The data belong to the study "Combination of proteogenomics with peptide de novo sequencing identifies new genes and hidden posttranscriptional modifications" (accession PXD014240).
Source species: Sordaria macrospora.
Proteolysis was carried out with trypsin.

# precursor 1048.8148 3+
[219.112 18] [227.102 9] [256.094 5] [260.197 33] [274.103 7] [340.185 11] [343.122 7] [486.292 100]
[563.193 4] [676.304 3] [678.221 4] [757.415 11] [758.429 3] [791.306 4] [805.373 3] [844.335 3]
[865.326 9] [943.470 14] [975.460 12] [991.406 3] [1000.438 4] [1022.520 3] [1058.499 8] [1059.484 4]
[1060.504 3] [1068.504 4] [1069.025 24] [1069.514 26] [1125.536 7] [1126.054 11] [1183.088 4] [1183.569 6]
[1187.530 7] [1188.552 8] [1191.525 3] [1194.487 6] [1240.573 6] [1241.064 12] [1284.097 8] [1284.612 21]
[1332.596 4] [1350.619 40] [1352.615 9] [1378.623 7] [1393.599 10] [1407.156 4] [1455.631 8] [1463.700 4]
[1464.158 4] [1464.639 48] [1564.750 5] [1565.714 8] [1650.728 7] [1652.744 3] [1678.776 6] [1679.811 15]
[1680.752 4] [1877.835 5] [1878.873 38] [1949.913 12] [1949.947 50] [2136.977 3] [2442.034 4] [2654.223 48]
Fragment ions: none
Match: unassigned
Measured neutral mass: 3143.423 Da